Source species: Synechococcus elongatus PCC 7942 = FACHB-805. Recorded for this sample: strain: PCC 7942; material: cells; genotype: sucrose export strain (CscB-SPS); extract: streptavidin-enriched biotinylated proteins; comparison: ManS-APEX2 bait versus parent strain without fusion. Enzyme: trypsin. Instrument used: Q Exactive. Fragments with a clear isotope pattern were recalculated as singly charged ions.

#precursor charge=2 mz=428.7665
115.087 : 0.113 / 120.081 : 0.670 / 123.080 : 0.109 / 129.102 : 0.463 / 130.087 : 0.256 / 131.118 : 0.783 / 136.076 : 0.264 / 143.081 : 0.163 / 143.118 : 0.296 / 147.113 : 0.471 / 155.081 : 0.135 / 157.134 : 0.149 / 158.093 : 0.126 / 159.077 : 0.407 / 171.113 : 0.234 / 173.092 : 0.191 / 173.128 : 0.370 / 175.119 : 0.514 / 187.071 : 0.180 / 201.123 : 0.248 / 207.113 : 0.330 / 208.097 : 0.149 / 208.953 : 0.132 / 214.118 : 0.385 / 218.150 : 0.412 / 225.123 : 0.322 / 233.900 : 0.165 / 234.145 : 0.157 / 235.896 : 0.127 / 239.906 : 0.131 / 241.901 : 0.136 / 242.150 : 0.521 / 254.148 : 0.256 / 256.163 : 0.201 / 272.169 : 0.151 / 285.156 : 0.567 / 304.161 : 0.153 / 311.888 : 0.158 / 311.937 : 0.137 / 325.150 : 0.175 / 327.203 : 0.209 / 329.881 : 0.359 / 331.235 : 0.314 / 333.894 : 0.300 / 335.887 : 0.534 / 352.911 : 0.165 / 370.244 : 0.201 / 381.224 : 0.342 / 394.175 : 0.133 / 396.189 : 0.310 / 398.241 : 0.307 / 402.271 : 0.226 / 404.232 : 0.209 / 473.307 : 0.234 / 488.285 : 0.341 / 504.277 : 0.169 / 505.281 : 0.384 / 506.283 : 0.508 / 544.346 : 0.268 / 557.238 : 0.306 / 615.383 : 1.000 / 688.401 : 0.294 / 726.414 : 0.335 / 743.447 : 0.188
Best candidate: IQAAAALAK
Posterior probability: 99%
Formula: C38H69N11O11; Calculated monoisotopic mass: 855.5178 Da; Precursor mass error: +0.8 ppm; Share of listed intensity explained: 35%; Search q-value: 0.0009; Precursor neutral mass: 855.518 Da
What each peak is:
129.10	y1-H2O
130.09	y1-NH3
147.11	y1
201.12	y2-NH3
214.12	int. AAA
218.15	y2
225.12	b2-NH3
242.15	b2
285.16	int. AAAA
327.20	int. AAAL
331.24	y3
402.27	y4
473.31	y5
544.35	y6
615.38	y7
726.41	y8-NH3
743.45	y8